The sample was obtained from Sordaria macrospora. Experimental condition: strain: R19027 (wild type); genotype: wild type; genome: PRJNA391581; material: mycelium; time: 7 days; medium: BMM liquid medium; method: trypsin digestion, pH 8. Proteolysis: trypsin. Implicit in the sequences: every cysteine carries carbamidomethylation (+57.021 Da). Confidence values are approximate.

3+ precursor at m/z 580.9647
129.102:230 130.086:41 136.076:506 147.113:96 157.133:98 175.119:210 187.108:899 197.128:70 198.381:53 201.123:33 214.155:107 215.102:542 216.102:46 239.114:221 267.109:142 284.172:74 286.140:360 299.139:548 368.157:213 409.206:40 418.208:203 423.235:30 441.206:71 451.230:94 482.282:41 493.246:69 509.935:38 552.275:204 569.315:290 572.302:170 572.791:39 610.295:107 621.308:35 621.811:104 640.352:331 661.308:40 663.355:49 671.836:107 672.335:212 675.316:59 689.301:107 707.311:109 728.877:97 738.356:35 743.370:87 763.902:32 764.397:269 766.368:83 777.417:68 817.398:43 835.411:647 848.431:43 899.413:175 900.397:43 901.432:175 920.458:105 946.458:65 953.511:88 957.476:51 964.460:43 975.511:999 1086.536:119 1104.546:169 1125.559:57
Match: DVAITHEPTHASGLHR
Confidence: 99%
Share of listed intensity explained: 47%; Backbone bonds with an ion: 11 of 15; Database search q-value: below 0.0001; Species: Sordaria macrospora; Order not fixed by the main ion series: D1-V2, P8-T9, G13-H15
Annotation:
ion	m/z
y(1)	175.119
y(4)	482.282
y(5)	569.315
y(6)	640.352
y(7)	777.417
y(9)	975.511
y(10)	1104.546
y(11)++	621.308
y(12)++	671.836
y(14)++	763.902
b(2)	215.102
b(3)	286.140
b(7)	766.368
b(9)	964.460
y(10)-H2O	1086.536
b(9)-H2O	946.458
a(2)	187.108
internal TH	239.114
internal HE	267.109
internal THE	368.157
internal AITH	423.235